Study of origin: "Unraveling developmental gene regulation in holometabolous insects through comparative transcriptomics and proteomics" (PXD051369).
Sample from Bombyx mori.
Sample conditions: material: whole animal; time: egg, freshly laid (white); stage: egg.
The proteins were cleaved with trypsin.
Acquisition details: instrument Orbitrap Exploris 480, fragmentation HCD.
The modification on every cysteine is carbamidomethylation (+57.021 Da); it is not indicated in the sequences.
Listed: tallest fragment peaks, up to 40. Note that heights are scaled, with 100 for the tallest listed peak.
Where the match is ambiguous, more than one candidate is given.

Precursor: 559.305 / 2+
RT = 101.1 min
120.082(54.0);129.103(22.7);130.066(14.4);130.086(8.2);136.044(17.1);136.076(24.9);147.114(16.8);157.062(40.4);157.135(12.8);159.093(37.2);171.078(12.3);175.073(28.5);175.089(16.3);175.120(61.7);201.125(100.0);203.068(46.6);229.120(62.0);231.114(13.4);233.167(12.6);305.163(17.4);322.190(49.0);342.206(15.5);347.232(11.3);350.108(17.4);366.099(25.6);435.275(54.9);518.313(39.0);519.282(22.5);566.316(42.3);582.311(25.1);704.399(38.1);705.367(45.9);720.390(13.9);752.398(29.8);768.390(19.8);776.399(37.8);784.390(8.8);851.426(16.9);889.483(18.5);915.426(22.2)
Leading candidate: DLLAWGDSIK (good)
Chemical formula: C51H80N12O16
Theoretical neutral mass: 1116.5815 Da
Intensity explained: 34%
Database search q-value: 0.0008
Precursor neutral mass: 1116.595 Da
Assignments: a2 201.125; b2 229.120; y6 705.367; y7 776.399; imm W 159.093; y1-H2O 129.103; y5 519.282; y8 889.483; y1 147.114; b3 342.206; y3 347.232; y1-NH3 130.086
Likely also present: SDM[Oxidation]WM[Oxidation]IFR (2+, m/z 559.25): y1 175.120; b2 203.068; y2 322.190; y3 435.275; y4 582.311; y5 768.390; y6 915.426